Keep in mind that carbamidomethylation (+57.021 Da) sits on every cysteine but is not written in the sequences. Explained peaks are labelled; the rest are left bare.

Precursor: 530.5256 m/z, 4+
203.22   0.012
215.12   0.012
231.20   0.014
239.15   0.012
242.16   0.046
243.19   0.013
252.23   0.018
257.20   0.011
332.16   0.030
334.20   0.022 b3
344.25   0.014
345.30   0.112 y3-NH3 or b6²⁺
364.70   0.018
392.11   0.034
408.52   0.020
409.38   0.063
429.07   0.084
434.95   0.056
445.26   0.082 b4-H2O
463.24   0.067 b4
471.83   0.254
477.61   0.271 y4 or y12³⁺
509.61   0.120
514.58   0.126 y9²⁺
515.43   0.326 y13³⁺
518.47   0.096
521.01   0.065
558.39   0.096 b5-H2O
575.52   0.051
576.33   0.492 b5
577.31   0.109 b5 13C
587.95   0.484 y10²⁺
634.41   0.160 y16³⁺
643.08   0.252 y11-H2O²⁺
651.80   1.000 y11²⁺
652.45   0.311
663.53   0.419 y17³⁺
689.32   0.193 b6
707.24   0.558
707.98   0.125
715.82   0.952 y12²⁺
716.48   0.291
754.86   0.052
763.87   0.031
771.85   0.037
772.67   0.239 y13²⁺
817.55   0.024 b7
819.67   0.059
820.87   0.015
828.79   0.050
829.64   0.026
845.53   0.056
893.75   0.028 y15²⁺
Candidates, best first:
1) MSDEILQQFEAVK(+8.01)DDK(+8.01)AK(+8.01), 0.99
PTMs: a heavy SILAC label on K13, a heavy SILAC label on K16 and a heavy SILAC label on K18
Molecular formula: C72[13C]18H147N17[15N]6O32S
Calculated mass: 2118.0729 Da
Error: +0.2 ppm
Matched intensity: 67%
Backbone bonds with an ion: 9 of 17
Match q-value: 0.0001
From protein: 5-methyltetrahydrofolate-homocysteine methyltransferase (metH, A0A0H3KAS5)
Order taken from the database: E10-K18

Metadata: Organism of origin: Staphylococcus aureus subsp. aureus str. Newman. The sample: strain: Newman; material: cells; medium: chemically defined medium without methionine; treatment: methionine addition after methionine deprivation; dose: 10 mM methionine. Digestion of the proteins employed trypsin. The fragment scans are low resolution (about ±0.5 m/z).